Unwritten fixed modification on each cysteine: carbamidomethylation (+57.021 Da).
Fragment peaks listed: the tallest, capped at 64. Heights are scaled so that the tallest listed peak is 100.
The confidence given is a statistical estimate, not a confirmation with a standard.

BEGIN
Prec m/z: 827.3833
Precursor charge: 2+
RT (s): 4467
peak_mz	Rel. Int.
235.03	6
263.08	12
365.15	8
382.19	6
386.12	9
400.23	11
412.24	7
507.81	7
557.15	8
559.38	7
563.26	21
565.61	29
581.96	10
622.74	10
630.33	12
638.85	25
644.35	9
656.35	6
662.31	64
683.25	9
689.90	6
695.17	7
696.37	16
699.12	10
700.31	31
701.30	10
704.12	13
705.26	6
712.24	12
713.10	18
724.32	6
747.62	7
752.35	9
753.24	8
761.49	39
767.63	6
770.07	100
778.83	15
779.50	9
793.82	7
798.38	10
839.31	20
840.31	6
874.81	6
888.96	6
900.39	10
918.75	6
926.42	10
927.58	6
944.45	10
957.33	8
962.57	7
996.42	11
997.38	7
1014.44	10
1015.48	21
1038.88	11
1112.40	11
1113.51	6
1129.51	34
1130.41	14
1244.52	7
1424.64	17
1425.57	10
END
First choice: DFFN[Deamidated]GKEPCKSINP
Probability: 95%
PTMs: deamidation on N4
Chemical formula: C73H108N18O24S
Calculated mass: 1652.7505 Da
Error: +1.0 ppm
Intensity explained: 40%
Neutral mass: 1652.752 Da
Stretches of unproven order: D1-F2, P8-S11, N13-P14
Annotated peaks:
235.03: a(2)
263.08: b(2)
382.19: a(3)
412.24: y(4)-18
581.96: b(5)
622.74: y(11)(2+)
656.35: b(11)(2+)
696.37: y(12)(2+)
700.31: y(6)-18
770.07: y(13)(2+) or b(13)(2+)
798.38: y(7)-17
839.31: b(7)
840.31: b(7) M+1
926.42: y(8)-18
927.58: y(8)-18 M+1
944.45: y(8)
1129.51: y(10)
1130.41: y(10) M+1
1244.52: y(11)
1424.64: b(12)
1425.57: b(12) M+1

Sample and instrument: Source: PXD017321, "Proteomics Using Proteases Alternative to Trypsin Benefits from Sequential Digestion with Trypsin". Source organism: Schizosaccharomyces pombe OY26. The study compares proteases alternative to trypsin (elastase, AspN, GluC, chymotrypsin, proteinase K), alone or in sequential digestion with trypsin, for protein identification and sequence coverage in fission yeast whole cell lysates. The runs deposited here are replicate digests of one lysate with AspN or GluC. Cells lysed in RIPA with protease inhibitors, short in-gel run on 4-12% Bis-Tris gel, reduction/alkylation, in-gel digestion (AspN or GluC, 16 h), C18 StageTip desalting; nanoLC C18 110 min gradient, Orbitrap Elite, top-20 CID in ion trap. Sample details: strain: oy26; material: whole cell lysate; extract: in-gel digest with AspN. Protein cleavage by Asp-N. Tandem mass spectra were obtained on LTQ Orbitrap Elite by means of CID fragmentation. Expect fragment mass errors of up to 0.5 m/z.